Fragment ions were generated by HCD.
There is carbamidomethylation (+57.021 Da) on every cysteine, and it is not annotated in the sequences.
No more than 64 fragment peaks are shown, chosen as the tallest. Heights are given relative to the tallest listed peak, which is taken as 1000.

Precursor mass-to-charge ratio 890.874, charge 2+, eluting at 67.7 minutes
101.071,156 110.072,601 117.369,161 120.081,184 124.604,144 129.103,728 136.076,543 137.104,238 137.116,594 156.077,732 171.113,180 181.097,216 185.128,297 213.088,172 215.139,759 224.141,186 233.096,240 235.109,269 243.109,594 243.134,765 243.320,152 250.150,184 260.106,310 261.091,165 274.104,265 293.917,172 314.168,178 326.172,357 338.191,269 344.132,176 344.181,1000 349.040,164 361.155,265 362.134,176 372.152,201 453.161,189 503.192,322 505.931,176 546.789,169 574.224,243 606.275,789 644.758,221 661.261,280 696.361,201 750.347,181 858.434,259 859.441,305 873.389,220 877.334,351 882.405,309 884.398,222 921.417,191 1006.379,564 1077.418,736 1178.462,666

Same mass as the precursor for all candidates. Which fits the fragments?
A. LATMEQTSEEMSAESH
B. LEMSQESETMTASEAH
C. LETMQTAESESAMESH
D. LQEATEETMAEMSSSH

Candidate C.

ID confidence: 0.99
Peak annotations: [(344.181, "b3"), (243.134, "b2"), (215.139, "a2"), (1077.418, "y10"), (156.077, "y1"), (1178.462, "y11"), (110.072, "imm H"), (243.109, "y2"), (1006.379, "y9"), (326.172, "b3-H2O"), (877.334, "y8"), (503.192, "y4"), (260.106, "int MQ"), (661.261, "y6"), (361.155, "int TMQ"), (574.224, "y5"), (233.096, "int TM"), (644.758, "y12-H2O^2+"), (372.152, "y3"), (261.091, "int ME"), (101.071, "imm Q")]